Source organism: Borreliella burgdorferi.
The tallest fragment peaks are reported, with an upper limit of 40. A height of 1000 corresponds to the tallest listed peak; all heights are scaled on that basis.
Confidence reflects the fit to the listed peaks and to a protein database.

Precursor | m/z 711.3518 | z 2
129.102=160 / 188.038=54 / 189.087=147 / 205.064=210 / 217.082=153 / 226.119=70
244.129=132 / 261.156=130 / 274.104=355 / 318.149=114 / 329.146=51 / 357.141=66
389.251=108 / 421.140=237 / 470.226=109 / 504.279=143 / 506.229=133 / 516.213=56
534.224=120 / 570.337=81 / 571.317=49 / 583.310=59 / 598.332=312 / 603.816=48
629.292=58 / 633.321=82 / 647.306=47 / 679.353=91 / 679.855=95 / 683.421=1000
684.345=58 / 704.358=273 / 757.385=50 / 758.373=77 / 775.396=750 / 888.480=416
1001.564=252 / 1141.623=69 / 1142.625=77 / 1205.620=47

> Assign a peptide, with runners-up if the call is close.
1. SEGM(ox)LIAAEDKNK (confidence 99%)

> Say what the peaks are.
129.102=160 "y(1)-H2O" / 188.038=54 "?" / 189.087=147 "a(2)" / 205.064=210 "internal-GM(ox)" / 217.082=153 "b(2)" / 226.119=70 "?"
244.129=132 "y(2)-NH3" / 261.156=130 "y(2)" / 274.104=355 "b(3)" / 318.149=114 "internal-GM(ox)L" / 329.146=51 "?" / 357.141=66 "b(4)-CH4SO"
389.251=108 "y(3)" / 421.140=237 "b(4)" / 470.226=109 "b(5)-CH4SO" / 504.279=143 "y(4)" / 506.229=133 "a(5)" / 516.213=56 "b(5)-H2O"
534.224=120 "b(5)" / 570.337=81 "?" / 571.317=49 "?" / 583.310=59 "b(6)-CH4SO" / 598.332=312 "?" / 603.816=48 "?"
629.292=58 "b(6)-H2O" / 633.321=82 "y(5)" / 647.306=47 "b(6)" / 679.353=91 "precursor-CH4SO^2" / 679.855=95 "precursor-CH4SO^2 M+1" / 683.421=1000 "?"
684.345=58 "?" / 704.358=273 "y(6)" / 757.385=50 "y(7)-H2O" / 758.373=77 "y(7)-NH3" / 775.396=750 "y(7)" / 888.480=416 "y(8)"
1001.564=252 "y(9)" / 1141.623=69 "y(11)-CH4SO" / 1142.625=77 "y(11)-CH4SO M+1" / 1205.620=47 "y(11)"